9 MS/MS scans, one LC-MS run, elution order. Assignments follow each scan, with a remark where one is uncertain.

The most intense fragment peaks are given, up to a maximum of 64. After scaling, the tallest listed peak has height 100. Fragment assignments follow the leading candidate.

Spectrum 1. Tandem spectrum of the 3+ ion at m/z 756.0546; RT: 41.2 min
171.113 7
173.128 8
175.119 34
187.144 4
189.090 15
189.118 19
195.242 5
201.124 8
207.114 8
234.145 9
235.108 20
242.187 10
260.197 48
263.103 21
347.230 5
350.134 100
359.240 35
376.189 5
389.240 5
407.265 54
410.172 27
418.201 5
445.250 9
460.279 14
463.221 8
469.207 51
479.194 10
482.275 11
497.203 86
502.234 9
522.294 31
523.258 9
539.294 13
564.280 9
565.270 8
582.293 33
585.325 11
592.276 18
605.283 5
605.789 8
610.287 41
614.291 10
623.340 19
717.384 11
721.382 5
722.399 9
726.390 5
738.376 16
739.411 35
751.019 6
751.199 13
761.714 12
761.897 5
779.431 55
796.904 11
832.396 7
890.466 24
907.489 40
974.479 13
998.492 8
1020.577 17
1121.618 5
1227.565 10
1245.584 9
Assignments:
b(2)	242.187
y(3)	389.240
y(8)-H2O^2	445.250
y(4)	460.279
b(5)	585.325
b(12)-H2O^2	614.291
y(5)	623.340
y(14)^2	717.384
y(6)	722.399
y(7)	779.431
b(7)	832.396
y(17)^2	890.466
y(8)	907.489
y(9)	1020.577
y(10)	1121.618
b(12)-H2O	1227.565
b(12)	1245.584
Leading candidate: LKDEVC(cam)SPGGTTIQGVYALEK selected as M+1, probability 98%

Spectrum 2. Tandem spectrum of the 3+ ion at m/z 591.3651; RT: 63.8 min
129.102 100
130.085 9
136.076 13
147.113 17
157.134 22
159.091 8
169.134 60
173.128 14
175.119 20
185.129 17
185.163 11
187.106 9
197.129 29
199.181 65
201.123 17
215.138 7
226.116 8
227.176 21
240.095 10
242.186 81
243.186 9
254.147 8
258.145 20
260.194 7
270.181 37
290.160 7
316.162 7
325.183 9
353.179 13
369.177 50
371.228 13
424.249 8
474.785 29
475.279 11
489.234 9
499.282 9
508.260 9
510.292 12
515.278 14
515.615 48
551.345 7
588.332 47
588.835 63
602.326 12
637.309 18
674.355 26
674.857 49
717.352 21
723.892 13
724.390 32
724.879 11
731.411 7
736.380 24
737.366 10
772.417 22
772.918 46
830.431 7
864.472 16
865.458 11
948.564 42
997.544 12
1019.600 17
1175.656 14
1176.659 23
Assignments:
a(1)	129.102
y(1)-NH3	130.085
y(1)	147.113
y(2)-NH3	201.123
a(2)	242.186
int(SVA)	258.145
b(2)	270.181
int(ISVA)	371.228
y(9)^2	474.785
y(9)	948.564
y(10)	1019.600
Leading candidate: (cam)-VLISVALAPQLHIAAAK, probability 35%; something unlisted, probability 65%

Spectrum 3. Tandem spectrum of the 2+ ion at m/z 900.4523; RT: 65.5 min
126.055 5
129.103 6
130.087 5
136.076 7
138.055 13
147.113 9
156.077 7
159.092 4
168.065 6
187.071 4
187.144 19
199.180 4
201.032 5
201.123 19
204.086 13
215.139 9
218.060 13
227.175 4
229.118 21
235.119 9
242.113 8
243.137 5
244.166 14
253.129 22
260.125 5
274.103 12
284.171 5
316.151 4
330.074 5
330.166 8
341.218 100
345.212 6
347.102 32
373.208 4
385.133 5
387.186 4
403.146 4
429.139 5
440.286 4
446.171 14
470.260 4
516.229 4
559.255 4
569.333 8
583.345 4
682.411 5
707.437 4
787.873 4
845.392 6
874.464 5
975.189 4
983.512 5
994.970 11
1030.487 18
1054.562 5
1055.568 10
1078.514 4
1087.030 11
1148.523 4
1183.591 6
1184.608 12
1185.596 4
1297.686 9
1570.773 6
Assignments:
y(1)-H2O	129.103
y(1)-NH3	130.087
y(1)	147.113
immonium W	159.092
a(2)	201.123
b(2)	229.118
y(2)	244.166
int(ESG)	274.103
b(3)	316.151
y(3)	341.218
int(SGEL)	387.186
int(ESGE)	403.146
y(6)	682.411
y(8)	983.512
y(9)	1054.562
y(9) M+1	1055.568
y(10)	1183.591
Leading candidate: VESGELEADWDLLPPK selected as M+2, probability 99%

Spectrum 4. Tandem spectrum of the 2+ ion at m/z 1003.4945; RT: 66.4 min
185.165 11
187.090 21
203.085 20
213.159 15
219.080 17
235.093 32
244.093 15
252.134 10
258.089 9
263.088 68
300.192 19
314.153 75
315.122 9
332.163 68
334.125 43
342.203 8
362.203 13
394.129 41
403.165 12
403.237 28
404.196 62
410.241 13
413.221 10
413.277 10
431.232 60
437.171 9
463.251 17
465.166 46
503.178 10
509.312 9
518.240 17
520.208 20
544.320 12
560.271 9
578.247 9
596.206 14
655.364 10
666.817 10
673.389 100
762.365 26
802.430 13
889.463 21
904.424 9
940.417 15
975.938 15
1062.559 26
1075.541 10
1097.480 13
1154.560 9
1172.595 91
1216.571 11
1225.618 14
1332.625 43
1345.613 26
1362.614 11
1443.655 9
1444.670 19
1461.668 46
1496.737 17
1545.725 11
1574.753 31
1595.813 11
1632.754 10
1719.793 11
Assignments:
int(IV-CO)	185.165
int(IV)	213.159
b(2)	219.080
int(C(cam)P)	258.089
int(SIV)	300.192
b(3)-H2O	314.153
b(3)	332.163
int(VIE)	342.203
y(3)	362.203
int(IEC(cam))	403.165
a(4)	403.237
b(4)-H2O	413.221
int(SIVI)	413.277
b(4)	431.232
y(4)	463.251
b(5)	544.320
y(11)^2	666.817
y(6)	673.389
y(7)	802.430
y(8)	889.463
y(9)	1075.541
y(10)	1172.595
y(11)	1332.625
y(12)-H2O	1443.655
y(12)-H2O M+1	1444.670
y(12)	1461.668
y(13)	1574.753
Leading candidate: MSIVIEC(cam)PWSEPLTNTK selected as M+1, probability 99%

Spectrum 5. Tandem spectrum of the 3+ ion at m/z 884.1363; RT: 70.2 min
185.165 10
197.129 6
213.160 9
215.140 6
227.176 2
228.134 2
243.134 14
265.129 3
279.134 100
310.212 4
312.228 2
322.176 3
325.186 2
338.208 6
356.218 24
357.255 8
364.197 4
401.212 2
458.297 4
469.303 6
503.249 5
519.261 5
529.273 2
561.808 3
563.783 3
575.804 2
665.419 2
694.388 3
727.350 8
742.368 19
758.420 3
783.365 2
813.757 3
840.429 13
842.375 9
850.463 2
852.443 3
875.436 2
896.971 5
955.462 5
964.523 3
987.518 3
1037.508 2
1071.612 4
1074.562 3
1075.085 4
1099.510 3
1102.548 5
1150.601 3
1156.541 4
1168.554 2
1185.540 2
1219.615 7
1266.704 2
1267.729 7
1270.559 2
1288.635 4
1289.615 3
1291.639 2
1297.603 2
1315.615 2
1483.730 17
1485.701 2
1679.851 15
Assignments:
a(2)	185.165
b(2)	213.160
b(3)	310.212
y(4)	458.297
y(6)	758.420
y(8)	987.518
y(9)	1102.548
y(21)^2	1219.615
y(10)	1288.635
Leading candidate: VLPVQGYHGIQGLWDTQNWTPLK, probability 90%

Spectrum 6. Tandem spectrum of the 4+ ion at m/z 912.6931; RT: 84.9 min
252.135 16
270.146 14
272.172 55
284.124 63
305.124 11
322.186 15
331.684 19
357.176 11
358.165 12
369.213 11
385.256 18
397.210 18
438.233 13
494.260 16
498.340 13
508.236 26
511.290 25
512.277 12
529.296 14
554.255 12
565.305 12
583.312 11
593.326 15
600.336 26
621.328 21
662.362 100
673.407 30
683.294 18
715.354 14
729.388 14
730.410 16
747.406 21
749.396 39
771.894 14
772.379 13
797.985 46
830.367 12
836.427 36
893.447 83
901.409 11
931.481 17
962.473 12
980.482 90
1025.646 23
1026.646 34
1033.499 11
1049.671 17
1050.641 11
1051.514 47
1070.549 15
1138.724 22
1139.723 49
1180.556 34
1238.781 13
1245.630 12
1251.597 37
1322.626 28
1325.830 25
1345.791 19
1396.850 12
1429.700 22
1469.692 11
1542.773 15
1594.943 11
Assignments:
y(2)	322.186
y(6)^2	331.684
b(5)-H2O	511.290
b(5)-NH3	512.277
b(5)	529.296
y(5)	565.305
b(6)-NH3	583.312
b(6)	600.336
y(6)	662.362
b(7)-H2O	729.388
b(7)	747.406
y(7)	749.396
y(8)	836.427
y(9)	893.447
y(10)-H2O	962.473
y(10)	980.482
y(11)-H2O	1033.499
y(11)	1051.514
y(12)	1180.556
y(13)	1251.597
y(14)	1322.626
b(14)	1429.700
y(15)	1469.692
b(15)	1542.773
Leading candidate: QITSVAFGGPNLDELYVTSAN(deam)FAAEASGSSPGSVFR, probability 70%; QITSVAFGGPNLDELYVTSANFAAEASGSSPGSVFR selected as M+1, probability 15%
Either deamidation, or the instrument picked a heavier isotope.

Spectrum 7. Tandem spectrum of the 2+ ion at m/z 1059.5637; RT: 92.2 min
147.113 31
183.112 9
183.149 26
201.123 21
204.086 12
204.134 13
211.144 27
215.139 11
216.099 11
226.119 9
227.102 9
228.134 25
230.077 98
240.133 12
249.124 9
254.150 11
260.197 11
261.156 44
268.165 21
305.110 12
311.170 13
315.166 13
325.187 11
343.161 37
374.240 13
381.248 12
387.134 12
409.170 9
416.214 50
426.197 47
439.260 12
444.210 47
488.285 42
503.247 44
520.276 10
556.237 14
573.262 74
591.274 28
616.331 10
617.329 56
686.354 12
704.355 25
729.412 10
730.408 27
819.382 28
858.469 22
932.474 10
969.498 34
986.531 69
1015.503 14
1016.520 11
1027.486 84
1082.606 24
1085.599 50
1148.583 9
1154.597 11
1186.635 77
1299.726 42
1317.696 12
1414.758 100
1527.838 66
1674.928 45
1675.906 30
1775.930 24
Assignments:
y(1)	147.113
int(TV-H2O)	183.112
int(TV)	201.123
int(LT)	215.139
int(NL)	228.134
b(2)	230.077
int(TF)	249.124
y(2)	261.156
a(3)	315.166
b(3)	343.161
y(3)	374.240
a(4)	416.214
b(4)-H2O	426.197
b(4)	444.210
y(4)	488.285
b(5)-H2O	573.262
b(5)	591.274
y(5)	617.329
b(6)-H2O	686.354
b(6)	704.355
y(6)	730.408
b(7)	819.382
y(7)	858.469
b(8)	932.474
y(8)-NH3	969.498
y(8)	986.531
b(9)-H2O	1015.503
y(9)	1085.599
y(10)	1186.635
y(11)	1299.726
y(12)	1414.758
y(13)	1527.838
y(14)	1674.928
y(15)	1775.930
Leading candidate: N(deam)NLTFLDLTVQQIENLNK, probability 75%; NN(deam)LTFLDLTVQQIENLNK, probability 25%
The fragments leave the site open.

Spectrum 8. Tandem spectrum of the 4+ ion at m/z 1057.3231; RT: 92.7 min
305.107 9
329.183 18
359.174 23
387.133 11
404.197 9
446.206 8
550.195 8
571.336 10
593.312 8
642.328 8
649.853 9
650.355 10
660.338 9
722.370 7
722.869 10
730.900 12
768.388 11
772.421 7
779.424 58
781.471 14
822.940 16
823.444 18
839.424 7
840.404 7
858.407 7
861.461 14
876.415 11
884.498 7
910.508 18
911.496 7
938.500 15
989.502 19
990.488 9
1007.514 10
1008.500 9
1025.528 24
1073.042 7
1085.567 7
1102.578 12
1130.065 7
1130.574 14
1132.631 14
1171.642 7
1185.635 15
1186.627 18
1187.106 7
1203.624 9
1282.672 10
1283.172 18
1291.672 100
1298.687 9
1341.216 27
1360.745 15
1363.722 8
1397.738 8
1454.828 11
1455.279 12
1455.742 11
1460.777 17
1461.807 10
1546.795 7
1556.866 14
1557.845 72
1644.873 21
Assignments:
int(TLN)	329.183
b(3)	359.174
b(4)	446.206
y(6)	571.336
b(6)-H2O	642.328
b(6)	660.338
y(14)-NH3^2	722.370
y(14)-NH3^2 M+1	722.869
y(14)^2	730.900
y(15)^2	779.424
y(8)	781.471
y(16)^2	822.940
y(16)^2 M+1	823.444
b(8)-H2O	858.407
y(25)^3	861.461
b(8)	876.415
y(9)	910.508
b(9)	989.502
y(10)-H2O	1007.514
y(10)-NH3	1008.500
y(10)	1025.528
y(21)^2	1073.042
b(10)-NH3	1085.567
b(10)	1102.578
y(22)^2	1130.065
y(22)^2 M+1	1130.574
b(11)-H2O	1185.635
y(23)^2	1186.627
b(11)	1203.624
y(25)-H2O^2	1282.672
y(25)-NH3^2	1283.172
y(25)^2	1291.672
b(12)-H2O	1298.687
y(26)^2	1341.216
y(13)	1363.722
y(27)^2	1397.738
y(14)	1460.777
y(15)	1557.845
y(16)	1644.873
Leading candidate: NLMSTLSELITLNIVPIINTNDAVSPPPQIDEPIGGRPGK selected as M+2, probability 98%

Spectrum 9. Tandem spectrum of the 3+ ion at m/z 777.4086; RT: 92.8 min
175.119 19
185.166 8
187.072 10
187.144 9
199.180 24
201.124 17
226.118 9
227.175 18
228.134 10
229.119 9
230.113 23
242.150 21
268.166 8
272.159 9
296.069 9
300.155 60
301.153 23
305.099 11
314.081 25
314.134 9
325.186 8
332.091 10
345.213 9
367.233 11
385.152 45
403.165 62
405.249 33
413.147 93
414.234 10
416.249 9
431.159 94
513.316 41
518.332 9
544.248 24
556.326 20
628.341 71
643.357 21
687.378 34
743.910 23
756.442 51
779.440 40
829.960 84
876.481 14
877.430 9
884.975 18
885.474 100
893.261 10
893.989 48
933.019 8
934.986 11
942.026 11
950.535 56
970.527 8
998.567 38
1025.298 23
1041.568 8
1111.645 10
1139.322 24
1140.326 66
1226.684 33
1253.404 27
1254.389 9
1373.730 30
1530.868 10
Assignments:
y(1)	175.119
int(LI-CO)	199.180
int(DL-CO)	201.124
int(LI)	227.175
int(LN)	228.134
int(DL)	229.119
int(QT)	230.113
int(LQ)	242.150
int(QTA)	301.153
b(3)-H2O	314.081
int(PLN)	325.186
b(3)	332.091
a(4)	403.165
b(4)-H2O	413.147
int(LQTA)	414.234
b(4)	431.159
b(5)	544.248
y(9)^2	556.326
y(5)	628.341
y(11)^2	687.378
y(12)^2	743.910
y(6)	756.442
y(13)^2	779.440
y(14)^2	829.960
y(15)-H2O^2	884.975
y(7)	885.474
y(15)^2	893.989
y(16)-NH3^2	942.026
y(16)^2	950.535
y(8)	998.567
y(9)	1111.645
y(10)	1226.684
y(11)	1373.730
Leading candidate: C(pyrocam)TSVLQTAIFDLIEKPLNER, probability 70%; something unlisted, probability 30%

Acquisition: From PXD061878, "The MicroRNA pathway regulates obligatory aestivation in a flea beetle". Sampled organism(s): Psylliodes chrysocephalus. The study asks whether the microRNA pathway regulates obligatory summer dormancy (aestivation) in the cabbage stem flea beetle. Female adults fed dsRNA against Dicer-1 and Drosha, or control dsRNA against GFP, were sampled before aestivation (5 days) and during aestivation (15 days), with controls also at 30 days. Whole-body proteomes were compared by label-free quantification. Recorded for this sample: material: whole body, adult females (pool of 4). Digestion protease: trypsin. Mass spectrometer Q Exactive, fragmentation HCD.